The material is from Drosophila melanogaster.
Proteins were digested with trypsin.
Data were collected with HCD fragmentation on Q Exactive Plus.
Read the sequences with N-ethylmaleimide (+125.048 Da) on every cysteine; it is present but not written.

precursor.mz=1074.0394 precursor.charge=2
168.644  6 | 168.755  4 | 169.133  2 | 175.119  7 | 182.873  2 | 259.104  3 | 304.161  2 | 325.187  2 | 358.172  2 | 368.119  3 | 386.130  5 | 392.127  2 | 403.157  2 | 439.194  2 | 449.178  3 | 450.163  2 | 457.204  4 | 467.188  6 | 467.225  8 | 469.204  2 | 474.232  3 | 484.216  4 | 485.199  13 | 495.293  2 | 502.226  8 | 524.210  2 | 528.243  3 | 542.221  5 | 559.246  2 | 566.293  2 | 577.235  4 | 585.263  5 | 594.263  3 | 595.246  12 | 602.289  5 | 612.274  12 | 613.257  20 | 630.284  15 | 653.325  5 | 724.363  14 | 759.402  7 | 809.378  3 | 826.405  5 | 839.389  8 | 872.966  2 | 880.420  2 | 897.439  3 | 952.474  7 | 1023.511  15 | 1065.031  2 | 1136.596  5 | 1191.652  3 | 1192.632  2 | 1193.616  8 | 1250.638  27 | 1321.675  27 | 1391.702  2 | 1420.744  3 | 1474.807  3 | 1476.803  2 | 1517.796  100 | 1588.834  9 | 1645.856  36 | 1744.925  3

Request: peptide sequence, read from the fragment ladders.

At charge 2+, a precursor m/z of 1074.0394 gives a neutral mass of 2146.064 Da.

With water plus a proton (19.018) as the starting point, the y ladder from the C-terminus reads:
y1 175.119: +156.101 = R
y2 304.161: +129.042 = E
y3 467.225: +163.064 = Y
y4 566.293: +99.068 = V
y5 653.325: +87.032 = S
y6 724.363: +71.038 = A
y7 839.389: +115.026 = D
y8 952.474: +113.085 = L/I
y9 1023.511: +71.037 = A
y10 1136.596: +113.085 = L/I
y11 1193.616: +57.020 = G
y12 1250.638: +57.022 = G
y13 1321.675: +71.037 = A
y14 1420.744: +99.069 = V
y15 1517.796: +97.052 = P
y16 1588.834: +71.038 = A
y17 1645.856: +57.022 = G
y18 1744.925: +99.069 = V
What is left from the last y ion to MH+: 402.15 = residues left unassigned

b ladder (N-terminus first), start = proton (1.007):
b? 403.157: +402.150 = residues left unassigned
b? 502.226: +99.069 = V
b? 559.246: +57.020 = G
b? 630.284: +71.038 = A
b? 826.405: +196.121 = a gap (could be P + V, in either order)
b? 897.439: +71.034 = A

So far the sequence reads {402.150}VGAPVAGGLALDASVYER, with masses in place of the unread parts. L = Leu or Ile.

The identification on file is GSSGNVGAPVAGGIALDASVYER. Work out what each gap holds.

GSSGN accounts for the 402.150 gap (calc. 402.150).
Whole peptide: calculated 2146.065 Da, measured 2146.064.

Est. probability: 99%
Identified fragments: y1 (175.119) | internal SGN (259.104) | y2 (304.161) | internal VGAP (325.187) | internal SGNV (358.172) | b5-NH3 (386.130) | b5 (403.157) | y3 (467.225) | a6 (474.232) | b6-H2O (484.216) | b6-NH3 (485.199) | internal PVAGGI (495.293) | b6 (502.226) | b7-NH3 (542.221) | b7 (559.246) | y4 (566.293) | a8 (602.289) | b8-H2O (612.274) | b8-NH3 (613.257) | b8 (630.284) | y5 (653.325) | y6 (724.363) | y15++ (759.402) | b10-NH3 (809.378) | b10 (826.405) | y7 (839.389) | y18++ (872.966) | b11-NH3 (880.420) | b11 (897.439) | y8 (952.474) | y9 (1023.511) | prec-H2O++ (1065.031) | y10 (1136.596) | y11 (1193.616) | y12 (1250.638) | y13 (1321.675) | y14 (1420.744) | y15 (1517.796) | y16 (1588.834) | y17 (1645.856) | y18 (1744.925)